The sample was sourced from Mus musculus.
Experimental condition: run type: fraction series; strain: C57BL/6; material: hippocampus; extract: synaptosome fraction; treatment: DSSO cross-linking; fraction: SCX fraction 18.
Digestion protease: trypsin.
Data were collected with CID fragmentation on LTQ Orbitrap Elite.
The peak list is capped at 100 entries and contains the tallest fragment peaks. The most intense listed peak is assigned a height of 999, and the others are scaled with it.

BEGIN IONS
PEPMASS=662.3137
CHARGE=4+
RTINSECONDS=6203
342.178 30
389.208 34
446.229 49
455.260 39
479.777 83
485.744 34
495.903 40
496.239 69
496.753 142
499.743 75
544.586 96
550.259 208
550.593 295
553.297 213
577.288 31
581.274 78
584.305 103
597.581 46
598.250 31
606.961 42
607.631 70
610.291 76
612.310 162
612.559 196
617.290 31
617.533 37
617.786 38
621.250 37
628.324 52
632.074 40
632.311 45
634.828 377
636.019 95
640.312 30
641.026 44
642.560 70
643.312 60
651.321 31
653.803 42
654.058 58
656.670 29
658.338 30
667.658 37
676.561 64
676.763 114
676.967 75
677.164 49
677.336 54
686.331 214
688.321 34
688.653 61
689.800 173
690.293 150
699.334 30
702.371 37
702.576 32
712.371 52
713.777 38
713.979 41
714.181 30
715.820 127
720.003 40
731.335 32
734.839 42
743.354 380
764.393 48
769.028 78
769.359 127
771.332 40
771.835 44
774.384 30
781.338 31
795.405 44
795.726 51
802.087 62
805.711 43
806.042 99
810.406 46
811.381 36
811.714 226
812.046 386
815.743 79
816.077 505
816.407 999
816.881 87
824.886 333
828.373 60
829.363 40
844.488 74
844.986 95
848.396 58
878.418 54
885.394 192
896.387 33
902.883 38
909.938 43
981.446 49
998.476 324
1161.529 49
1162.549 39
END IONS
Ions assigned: y20+++ isotope (812.046); y12++ (743.354); y10++ (634.828); y13++ (824.886); b9+ (998.476); y13+++ isotope (550.593); y20+++ (811.714); y11++ (686.331); y9++ (553.297); y13+++ (550.259); b8+ (885.394); y8++ (496.753); y19+++ isotope (769.359); b5+ (584.305); y19+++ (769.028); y12+++ isotope (496.239); y17+++ isotope (688.653); b7+ (828.373); y11-H2O++ (677.336); b10+ (1161.529); y7++ (446.229); b9-NH3+ (981.446); y15++ (909.938); y12-NH3++ (734.839); y15+++ (606.961); y12+++ (495.903); b4+ (455.260); y6++ (389.208); y17+++ (688.321); y18+++ (731.335); b6+ (699.334); b3+ (342.178)
Top hit: NVQLEDEGIYNCYITNPPDRHR - 0.99
Mods: none; Elemental formula: C113H172N34O38S; Calculated mass: 2645.2292 Da; Precursor mass error: -1.3 ppm; Bond coverage: 15 of 21; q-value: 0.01; Taxon: Mus musculus; Neutral mass: 2645.226 Da; Order not fixed by the main ion series: N1-V2, P17-R22